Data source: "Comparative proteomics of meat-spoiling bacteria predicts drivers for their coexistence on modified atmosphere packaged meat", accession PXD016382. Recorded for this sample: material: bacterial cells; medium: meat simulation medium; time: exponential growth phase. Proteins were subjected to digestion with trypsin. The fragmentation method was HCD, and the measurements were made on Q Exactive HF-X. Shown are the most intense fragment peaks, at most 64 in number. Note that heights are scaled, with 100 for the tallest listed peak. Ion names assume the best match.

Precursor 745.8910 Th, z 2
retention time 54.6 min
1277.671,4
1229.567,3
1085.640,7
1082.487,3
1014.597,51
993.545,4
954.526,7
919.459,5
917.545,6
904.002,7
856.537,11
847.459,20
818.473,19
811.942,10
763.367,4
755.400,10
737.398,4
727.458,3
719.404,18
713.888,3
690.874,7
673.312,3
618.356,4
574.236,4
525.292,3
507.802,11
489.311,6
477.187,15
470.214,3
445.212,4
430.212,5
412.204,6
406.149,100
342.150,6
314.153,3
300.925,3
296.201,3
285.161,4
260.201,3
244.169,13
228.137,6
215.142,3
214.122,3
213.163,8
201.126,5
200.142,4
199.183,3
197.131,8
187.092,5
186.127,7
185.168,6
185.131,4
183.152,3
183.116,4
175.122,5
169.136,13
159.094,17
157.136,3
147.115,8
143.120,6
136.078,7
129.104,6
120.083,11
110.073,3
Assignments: 120.08 is immonium F; 129.10 is y1-H2O; 147.12 is y1; 157.14 is AL-CO internal; 169.14 is PV-CO internal; 183.12 is VT-H2O internal; 185.13 is AL internal; 197.13 is PV internal; 201.13 is VT internal; 260.20 is y2; 296.20 is PVV internal; 342.15 is b3-CH4SO; 406.15 is b3; 477.19 is b4; 489.31 is y5; 507.80 is y10^2; 574.24 is b5; 618.36 is y6; 673.31 is b6; 713.89 is prec-CH4SO^2; 719.40 is y7; 818.47 is y8; 917.55 is y9; 1014.60 is y10; 1085.64 is y11
Likeliest peptide: (pyro)-QFM(ox)APVVTEGTALK
Chance of being right: 99%
Other candidates: -
PTMs: cyclisation to pyroglutamate on the N-terminus and oxidation on M3
Molecular formula: C67H107N15O21S
Monoisotopic mass: 1489.7487 Da
Explained intensity: 58%
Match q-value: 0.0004
Source protein: Putative hemin transport system permease protein HrtB (BTBSAS_10223, A0A1D2KZ04)
Order not fixed by the main ion series: Q1-M3, G10-A12